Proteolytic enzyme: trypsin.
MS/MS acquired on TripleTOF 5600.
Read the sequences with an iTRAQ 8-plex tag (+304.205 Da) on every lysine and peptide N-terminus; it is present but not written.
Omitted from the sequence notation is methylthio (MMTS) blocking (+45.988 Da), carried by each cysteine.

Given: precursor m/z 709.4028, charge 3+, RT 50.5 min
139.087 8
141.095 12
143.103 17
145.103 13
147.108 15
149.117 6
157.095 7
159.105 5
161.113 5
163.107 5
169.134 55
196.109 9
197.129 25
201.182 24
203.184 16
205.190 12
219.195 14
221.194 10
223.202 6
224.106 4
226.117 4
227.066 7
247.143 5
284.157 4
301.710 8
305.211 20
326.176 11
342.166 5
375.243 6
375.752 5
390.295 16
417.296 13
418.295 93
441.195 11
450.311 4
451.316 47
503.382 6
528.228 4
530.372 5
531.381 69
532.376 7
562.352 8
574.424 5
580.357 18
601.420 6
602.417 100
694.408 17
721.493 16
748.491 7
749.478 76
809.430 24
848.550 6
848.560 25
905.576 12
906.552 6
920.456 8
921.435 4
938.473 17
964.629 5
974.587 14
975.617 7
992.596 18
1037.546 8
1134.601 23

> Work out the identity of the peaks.
y_1: 451.316
y_2: 580.357
y_3: 694.408
y_4: 809.430
y_5: 938.473
y_6: 1037.546
y_7: 1134.601
b_1: 418.295
b_2: 531.381
b_3: 602.417
b_4: 749.478
b_5: 848.550
b_6: 905.576
b_7: 992.596
y_2-H2O: 562.352
y_5-H2O: 920.456
y_5-NH3: 921.435
b_7-H2O: 974.587
a_1: 390.295
a_2: 503.382
a_3: 574.424
a_4: 721.493
internal VG: 157.095
internal PV-CO: 169.134
internal PV: 197.129
internal FV: 247.143
internal PVED: 441.195
tag ion: 305.211

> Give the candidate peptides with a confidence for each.
#1 IIAFVGSPVEDNEK 0.99

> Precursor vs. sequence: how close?
With a calculated m/z of 709.4033, the error comes to -0.7 ppm.

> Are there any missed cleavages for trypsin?
No.

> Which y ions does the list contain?
y1, y2, y3, y4, y5, y6 and y7.

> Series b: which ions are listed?
b1, b2, b3, b4, b5, b6 and b7.